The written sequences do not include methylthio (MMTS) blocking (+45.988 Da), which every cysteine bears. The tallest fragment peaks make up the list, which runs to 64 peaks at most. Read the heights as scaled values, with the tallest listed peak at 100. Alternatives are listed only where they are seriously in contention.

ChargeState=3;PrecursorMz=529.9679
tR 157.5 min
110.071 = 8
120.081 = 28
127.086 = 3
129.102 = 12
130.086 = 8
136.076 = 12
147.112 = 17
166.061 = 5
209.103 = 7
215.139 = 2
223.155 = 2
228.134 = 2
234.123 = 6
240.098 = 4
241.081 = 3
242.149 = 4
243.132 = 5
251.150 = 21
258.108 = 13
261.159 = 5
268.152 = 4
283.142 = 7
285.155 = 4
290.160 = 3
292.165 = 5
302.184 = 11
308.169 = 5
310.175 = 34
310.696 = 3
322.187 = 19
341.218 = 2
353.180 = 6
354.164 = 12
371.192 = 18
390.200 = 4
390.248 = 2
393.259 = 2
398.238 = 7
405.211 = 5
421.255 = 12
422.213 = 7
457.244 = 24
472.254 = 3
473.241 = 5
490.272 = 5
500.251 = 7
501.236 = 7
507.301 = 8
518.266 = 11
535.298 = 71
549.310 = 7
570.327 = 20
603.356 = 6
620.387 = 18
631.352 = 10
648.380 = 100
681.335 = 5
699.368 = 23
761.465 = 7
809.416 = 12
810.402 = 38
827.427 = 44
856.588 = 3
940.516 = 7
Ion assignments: 110.071 is imm. H; 120.081 is imm. F; 129.102 is y1-18; 130.086 is y1-17; 136.076 is imm. Y; 147.112 is y1; 209.103 is HA internal; 215.139 is EL-28 internal; 223.155 is a2; 228.134 is NL internal; 240.098 is QE-18 internal; 242.149 is LQ internal; 243.132 is EL internal; 251.150 is b2; 258.108 is QE internal; 261.159 is LF internal; 268.152 is b5^2; 285.155 is AVN internal; 292.165 is y2-18; 308.169 is HAV internal; 310.175 is y2; 322.187 is b3; 341.218 is NLL internal; 353.180 is LQE-18 internal; 371.192 is LQE internal; 390.200 is ELF internal; 393.259 is a4; 398.238 is AVNL internal; 405.211 is y6-18^2; 421.255 is b4; 422.213 is HAVN internal; 457.244 is y3; 507.301 is a5; 518.266 is b5-17; 535.298 is b5; 570.327 is y4; 620.387 is a6; 631.352 is b6-17; 648.380 is b6; 699.368 is y5; 761.465 is b7; 809.416 is y6-18; 810.402 is y6-17; 827.427 is y6; 940.516 is y7
Candidate sequences:
- IHAVNLLQELFYK, 99%
Modifications: none
Molecular formula: C76H118N18O19
Error: -0.1 ppm
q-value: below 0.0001

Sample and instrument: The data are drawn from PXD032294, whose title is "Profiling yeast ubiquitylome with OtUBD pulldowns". The sample comes from Saccharomyces cerevisiae. Conditions of this sample: material: whole cell lysate, affinity pulldown eluate; medium: YPD; time: mid-exponential phase. The digestion used trypsin. Tandem mass spectra were obtained on Q Exactive.